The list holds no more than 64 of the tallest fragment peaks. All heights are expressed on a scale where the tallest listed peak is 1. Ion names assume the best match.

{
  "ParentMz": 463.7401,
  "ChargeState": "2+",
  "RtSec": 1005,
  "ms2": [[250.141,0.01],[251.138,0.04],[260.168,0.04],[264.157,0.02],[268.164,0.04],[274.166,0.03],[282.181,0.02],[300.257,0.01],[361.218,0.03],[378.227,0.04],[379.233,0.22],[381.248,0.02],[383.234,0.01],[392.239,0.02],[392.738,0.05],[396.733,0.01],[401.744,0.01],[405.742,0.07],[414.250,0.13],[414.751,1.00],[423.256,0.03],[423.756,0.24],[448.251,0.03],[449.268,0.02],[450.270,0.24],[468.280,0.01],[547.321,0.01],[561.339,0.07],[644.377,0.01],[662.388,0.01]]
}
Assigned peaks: none made
Peptide: no reliable match

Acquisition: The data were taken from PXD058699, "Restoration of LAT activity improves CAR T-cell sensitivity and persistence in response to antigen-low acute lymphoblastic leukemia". Taxon: Homo sapiens. Conditions of this sample: strain: Jurkat (CD22BBz CAR clone) co-incubated with NALM6; material: cells; time: 15 min co-incubation; extract: phosphopeptides (TiO2 and Fe-NTA enrichment); fraction: high pH fraction 5. The enzyme used for digestion was trypsin. Spectra were acquired by HCD fragmentation; the instrument was Q Exactive HF-X.